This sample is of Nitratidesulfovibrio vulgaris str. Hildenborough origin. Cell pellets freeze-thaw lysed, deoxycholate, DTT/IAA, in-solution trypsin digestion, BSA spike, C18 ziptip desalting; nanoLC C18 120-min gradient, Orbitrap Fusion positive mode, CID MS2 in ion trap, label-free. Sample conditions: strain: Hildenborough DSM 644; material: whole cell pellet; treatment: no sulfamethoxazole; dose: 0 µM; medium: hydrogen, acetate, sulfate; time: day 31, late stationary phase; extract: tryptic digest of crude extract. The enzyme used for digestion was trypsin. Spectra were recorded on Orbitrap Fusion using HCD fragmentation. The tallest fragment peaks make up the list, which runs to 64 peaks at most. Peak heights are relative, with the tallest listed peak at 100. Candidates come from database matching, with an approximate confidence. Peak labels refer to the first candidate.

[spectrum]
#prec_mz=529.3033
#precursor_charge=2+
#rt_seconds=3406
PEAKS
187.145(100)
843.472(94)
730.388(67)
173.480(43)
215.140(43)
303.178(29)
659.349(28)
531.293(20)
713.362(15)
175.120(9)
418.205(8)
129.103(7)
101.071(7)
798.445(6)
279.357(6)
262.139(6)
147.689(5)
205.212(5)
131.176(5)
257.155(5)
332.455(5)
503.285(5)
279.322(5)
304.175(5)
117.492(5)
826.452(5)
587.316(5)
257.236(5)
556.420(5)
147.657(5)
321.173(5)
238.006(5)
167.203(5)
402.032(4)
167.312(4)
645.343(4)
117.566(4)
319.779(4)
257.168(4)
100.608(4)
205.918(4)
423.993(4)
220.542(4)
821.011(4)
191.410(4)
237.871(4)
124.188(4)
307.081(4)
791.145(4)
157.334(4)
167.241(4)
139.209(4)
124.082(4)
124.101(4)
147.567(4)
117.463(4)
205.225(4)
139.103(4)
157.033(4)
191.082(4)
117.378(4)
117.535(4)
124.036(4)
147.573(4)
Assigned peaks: 175.120 is y(1) +R; 303.178 is y(3) +GA; 418.205 is y(4) +D; 531.293 is y(5) +L; 659.349 is y(6) +Q; 730.388 is y(7) +A; 843.472 is y(8) +L; 215.140 is b(2) +TI; 321.173 is y(6)-18^2; 713.362 is y(7)-17; 826.452 is y(8)-17; 187.145 is a(2); 101.071 is Imm-Q
Rank 1: TILAQLDGAR
Match probability: 0.99
Alternatives: none
Mods: none
Formula: C45H80N14O15
Precursor error: -0.7 ppm
Share of listed intensity explained: 62%
Backbone bonds with an ion: 7 of 9
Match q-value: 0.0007
Source protein: AhpF family protein/thioredoxin reductase (DVU_0283, Q72FD1)
Observed mass: 1056.592 Da
Residues whose order the peaks leave open: T1-I2, G8-A9